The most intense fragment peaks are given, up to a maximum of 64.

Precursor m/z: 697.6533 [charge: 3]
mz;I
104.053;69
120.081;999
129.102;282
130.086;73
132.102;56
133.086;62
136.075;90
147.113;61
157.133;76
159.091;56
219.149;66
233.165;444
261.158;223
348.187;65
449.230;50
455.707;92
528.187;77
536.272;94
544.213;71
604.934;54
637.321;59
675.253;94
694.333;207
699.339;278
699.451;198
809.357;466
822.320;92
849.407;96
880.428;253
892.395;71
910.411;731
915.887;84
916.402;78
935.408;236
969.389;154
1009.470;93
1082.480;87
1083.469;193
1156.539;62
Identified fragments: y1 +K = 147.113, y3 +SN = 348.187, y4 +T = 449.230, y5 +S = 536.272, y6 +T = 637.321, y7 +G = 694.333, y8 +N(+0.98) = 809.357, y9 +T = 910.411, y9++ = 455.707, y10 +V = 1009.470, y11 +F = 1156.539, b2 +IF = 261.158, b8 = 935.408, b9 +F = 1082.480, b17++ = 915.887, y1-H2O = 129.102, y1-NH3 = 130.086, y9-H2O = 892.395, a2 = 233.165, M immonium = 104.053, F immonium = 120.081
Leading candidate: IFGSDHMFFVTN(+0.98)GTSTSNK
Confidence: high, 99%
Calculated monoisotopic mass: 2089.9415 Da
Bonds covered: 12 of 18
Residues whose order the peaks leave open: I1-F2, G3-F8

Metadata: The digestion used trypsin. Fragmentation was carried out by HCD, with Q Exactive HF as the instrument.